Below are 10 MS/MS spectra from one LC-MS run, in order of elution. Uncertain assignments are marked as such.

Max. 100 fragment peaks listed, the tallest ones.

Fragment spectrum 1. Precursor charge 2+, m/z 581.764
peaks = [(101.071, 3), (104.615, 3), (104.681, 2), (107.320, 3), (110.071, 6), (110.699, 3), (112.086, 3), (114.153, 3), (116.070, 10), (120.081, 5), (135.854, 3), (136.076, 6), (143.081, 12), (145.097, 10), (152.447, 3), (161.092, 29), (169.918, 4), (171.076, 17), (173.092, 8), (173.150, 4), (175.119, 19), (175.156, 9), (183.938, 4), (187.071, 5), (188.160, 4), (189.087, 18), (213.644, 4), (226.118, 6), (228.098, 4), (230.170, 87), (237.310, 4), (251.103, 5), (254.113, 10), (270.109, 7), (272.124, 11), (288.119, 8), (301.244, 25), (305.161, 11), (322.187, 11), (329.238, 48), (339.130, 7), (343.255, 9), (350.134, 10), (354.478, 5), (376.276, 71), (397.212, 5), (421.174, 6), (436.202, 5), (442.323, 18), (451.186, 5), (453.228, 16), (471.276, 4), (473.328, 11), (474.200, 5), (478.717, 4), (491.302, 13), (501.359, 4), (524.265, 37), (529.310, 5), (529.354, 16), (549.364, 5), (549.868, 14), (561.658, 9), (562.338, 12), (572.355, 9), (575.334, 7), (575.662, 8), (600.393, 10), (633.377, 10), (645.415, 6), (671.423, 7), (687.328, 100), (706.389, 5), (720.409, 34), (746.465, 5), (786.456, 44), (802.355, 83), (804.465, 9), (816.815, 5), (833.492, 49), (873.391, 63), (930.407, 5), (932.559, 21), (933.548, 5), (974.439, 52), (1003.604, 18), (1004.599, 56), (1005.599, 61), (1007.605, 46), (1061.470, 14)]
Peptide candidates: no confident match
Part of the spectrum fits: [TMT6plex]-VLSAADK[TMT6plex], charge 2, m/z 581.37; its peaks: y1 376.276 | b2 442.323 | y2 491.302 | b3 529.354 | y3 562.338 | b4 600.393 | y4 633.377 | y5 720.409 | b6 786.456 | y6 833.492

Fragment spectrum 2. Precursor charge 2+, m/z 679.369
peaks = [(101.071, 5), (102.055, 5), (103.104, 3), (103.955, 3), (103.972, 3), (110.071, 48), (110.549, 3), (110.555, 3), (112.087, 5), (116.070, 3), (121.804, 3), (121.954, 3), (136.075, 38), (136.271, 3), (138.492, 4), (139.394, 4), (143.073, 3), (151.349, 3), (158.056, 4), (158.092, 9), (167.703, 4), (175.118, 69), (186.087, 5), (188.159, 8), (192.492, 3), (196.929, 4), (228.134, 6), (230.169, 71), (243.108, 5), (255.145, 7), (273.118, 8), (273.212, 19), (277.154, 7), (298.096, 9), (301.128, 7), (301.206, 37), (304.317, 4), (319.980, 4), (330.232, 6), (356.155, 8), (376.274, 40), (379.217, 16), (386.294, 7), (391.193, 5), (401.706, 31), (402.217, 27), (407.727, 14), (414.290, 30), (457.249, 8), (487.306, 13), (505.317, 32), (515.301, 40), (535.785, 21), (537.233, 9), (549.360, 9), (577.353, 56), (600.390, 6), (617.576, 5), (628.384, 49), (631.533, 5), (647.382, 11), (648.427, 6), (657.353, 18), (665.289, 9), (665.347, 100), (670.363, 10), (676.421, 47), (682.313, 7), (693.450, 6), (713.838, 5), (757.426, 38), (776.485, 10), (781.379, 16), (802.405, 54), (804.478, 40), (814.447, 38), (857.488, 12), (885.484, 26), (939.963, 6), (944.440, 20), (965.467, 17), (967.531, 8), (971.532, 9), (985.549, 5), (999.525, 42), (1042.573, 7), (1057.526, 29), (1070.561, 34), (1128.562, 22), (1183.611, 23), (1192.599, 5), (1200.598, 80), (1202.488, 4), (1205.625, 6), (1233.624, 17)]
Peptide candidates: no reliable match
Part of the spectrum fits: [TMT6plex]-GDLLEGANAYHC[Carbamidomethyl]EK[TMT6plex], charge 3, m/z 679.01; its peaks: y1 376.274 | b2 402.217 | y2 505.317 | b3 515.301 | b4 628.384 | y3 665.347 | b5 757.426 | y4 802.405 | b6 814.447 | b7 885.484 | y5 965.467 | b8 999.525 | b9 1070.561 | b10 1233.624

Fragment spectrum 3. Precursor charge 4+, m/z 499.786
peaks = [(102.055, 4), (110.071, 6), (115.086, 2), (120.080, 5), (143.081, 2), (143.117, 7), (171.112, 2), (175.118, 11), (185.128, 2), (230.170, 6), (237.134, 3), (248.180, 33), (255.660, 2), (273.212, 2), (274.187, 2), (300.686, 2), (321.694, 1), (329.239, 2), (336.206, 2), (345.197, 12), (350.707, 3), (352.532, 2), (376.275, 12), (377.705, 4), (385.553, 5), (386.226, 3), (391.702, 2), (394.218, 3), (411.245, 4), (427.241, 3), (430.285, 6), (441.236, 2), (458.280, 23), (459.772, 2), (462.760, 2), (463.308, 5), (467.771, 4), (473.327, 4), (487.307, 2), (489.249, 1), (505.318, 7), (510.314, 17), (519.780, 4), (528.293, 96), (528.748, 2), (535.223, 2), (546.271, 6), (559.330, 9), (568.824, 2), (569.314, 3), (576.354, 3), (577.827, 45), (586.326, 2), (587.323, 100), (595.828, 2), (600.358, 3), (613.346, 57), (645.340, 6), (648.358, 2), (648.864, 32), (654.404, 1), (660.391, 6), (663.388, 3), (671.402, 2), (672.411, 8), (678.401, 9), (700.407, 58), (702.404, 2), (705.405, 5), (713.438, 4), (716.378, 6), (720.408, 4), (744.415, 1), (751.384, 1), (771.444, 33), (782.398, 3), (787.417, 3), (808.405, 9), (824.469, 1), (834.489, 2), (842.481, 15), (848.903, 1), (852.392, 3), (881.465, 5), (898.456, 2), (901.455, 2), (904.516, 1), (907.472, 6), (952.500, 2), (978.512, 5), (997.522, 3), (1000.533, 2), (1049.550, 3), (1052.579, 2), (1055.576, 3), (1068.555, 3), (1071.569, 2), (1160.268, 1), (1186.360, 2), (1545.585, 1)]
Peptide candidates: unidentified

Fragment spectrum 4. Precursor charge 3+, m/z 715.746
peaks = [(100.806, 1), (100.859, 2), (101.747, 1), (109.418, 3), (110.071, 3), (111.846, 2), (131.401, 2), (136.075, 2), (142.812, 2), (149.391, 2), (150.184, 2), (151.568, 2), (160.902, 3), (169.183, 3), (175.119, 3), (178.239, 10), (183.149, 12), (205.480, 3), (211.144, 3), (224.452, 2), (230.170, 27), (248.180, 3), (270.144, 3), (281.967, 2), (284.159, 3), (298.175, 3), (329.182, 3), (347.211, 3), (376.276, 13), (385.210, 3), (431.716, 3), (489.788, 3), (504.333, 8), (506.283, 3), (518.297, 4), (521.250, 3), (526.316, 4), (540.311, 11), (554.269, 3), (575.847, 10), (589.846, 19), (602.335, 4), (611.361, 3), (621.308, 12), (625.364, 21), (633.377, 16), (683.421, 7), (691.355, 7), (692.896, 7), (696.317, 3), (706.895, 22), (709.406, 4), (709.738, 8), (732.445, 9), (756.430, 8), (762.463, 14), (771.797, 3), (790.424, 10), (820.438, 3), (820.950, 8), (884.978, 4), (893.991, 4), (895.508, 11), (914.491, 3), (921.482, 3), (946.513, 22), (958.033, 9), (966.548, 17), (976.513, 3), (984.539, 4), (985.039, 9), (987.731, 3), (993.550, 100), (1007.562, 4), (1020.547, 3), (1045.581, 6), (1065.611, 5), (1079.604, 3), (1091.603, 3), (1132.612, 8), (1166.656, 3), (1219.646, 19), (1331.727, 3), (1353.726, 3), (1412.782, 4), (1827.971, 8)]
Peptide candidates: no reliable match
Part of the spectrum fits: [TMT6plex]-FEDK[TMT6plex]TVAYVEQK[TMT6plex], charge 3, m/z 715.41; its peaks: y1 376.276 | y2 504.333 | b2 506.283 | b3 621.308 | y3 633.377 | y4 732.445 | y5 895.508 | y6 966.548 | y7 1065.611 | y8 1166.656 | b8 1412.782

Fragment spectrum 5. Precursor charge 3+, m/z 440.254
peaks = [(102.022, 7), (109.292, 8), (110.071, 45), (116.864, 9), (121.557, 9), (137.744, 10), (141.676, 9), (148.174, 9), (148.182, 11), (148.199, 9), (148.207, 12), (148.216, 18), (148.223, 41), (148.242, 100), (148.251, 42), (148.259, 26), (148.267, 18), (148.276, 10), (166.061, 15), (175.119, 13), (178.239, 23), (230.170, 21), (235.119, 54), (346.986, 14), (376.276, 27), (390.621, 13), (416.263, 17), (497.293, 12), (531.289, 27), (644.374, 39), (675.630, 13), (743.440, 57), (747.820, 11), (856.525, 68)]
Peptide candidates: unknown

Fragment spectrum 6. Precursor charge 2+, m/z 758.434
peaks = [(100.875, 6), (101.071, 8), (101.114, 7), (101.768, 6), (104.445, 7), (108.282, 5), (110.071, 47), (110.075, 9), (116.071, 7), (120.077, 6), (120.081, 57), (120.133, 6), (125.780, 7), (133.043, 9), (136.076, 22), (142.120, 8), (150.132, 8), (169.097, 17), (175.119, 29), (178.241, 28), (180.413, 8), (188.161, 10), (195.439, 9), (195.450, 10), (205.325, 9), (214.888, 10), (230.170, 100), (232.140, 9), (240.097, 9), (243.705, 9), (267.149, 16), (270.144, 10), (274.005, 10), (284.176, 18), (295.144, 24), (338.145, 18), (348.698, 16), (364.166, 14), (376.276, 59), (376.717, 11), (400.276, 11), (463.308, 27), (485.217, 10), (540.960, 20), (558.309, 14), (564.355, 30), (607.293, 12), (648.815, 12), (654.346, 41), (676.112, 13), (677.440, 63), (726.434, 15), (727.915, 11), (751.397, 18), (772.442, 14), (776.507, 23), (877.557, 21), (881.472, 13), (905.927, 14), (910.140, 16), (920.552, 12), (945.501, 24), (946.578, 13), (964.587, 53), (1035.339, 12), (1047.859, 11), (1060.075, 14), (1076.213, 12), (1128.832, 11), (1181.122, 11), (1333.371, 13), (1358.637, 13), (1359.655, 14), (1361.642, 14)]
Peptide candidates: unidentified

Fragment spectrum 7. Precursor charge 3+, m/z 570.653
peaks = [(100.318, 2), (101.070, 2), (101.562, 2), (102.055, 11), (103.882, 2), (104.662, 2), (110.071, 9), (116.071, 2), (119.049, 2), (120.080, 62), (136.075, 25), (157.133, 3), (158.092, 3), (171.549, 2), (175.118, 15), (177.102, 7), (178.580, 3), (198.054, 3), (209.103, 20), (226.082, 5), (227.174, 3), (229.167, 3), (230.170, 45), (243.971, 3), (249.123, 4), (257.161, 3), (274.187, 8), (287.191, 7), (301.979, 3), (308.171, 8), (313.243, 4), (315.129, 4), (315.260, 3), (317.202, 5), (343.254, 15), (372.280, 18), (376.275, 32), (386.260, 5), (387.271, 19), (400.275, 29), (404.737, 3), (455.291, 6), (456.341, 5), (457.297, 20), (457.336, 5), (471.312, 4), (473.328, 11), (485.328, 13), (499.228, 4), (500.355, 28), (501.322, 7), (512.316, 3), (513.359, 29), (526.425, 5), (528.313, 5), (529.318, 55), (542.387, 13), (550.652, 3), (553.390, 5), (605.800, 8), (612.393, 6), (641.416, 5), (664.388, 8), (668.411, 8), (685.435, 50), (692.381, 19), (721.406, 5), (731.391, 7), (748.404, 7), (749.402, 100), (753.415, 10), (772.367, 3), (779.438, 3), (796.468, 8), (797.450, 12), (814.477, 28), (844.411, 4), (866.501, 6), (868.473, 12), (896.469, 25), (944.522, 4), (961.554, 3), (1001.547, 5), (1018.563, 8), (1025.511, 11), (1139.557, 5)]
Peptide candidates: unidentified

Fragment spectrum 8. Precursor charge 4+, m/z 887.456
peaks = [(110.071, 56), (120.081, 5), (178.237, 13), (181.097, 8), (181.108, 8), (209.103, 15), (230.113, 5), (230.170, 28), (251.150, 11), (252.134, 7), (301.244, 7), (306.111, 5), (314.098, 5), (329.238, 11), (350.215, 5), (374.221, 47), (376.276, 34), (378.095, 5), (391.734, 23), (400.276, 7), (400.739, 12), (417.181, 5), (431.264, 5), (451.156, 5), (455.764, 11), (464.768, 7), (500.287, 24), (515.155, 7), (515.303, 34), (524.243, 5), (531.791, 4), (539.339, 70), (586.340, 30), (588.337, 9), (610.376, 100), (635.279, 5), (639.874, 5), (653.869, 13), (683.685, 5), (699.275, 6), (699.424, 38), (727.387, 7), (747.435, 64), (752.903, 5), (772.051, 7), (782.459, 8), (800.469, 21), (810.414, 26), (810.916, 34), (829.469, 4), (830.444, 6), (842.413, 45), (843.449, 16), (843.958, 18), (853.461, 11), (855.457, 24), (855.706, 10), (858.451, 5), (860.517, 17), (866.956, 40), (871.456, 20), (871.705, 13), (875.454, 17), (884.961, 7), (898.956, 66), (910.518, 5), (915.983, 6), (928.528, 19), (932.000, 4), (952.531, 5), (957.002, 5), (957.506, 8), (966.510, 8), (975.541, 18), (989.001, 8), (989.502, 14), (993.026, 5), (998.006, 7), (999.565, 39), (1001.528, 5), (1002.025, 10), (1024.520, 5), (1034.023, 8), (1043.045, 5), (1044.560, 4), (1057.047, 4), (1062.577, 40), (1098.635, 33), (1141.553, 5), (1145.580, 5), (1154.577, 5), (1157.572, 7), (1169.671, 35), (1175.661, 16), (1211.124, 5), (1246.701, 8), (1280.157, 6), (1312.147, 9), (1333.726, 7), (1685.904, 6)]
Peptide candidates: none found

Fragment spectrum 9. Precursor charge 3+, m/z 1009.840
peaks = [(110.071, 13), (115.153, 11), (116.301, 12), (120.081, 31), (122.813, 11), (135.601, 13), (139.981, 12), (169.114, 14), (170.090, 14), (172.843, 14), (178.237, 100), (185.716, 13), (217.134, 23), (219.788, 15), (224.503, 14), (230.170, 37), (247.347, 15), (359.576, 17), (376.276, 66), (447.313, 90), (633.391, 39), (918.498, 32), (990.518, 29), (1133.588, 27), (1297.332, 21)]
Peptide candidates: not identified

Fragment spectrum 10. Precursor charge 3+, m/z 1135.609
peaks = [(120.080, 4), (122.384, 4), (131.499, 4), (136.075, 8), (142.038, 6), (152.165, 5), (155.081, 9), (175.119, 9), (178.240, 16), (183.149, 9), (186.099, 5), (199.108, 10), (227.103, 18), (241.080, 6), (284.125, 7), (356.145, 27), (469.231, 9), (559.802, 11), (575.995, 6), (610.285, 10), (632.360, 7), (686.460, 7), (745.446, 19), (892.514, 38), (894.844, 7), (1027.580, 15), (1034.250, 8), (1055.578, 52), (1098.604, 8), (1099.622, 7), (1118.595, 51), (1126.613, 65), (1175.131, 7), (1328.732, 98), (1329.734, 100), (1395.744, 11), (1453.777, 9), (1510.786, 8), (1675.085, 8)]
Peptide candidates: unassigned

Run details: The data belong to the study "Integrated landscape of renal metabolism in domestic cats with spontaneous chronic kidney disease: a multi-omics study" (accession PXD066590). The sample comes from Felis catus. Sample conditions: material: kidney medulla. Proteolysis: trypsin. Acquisition was done on Orbitrap Fusion Lumos.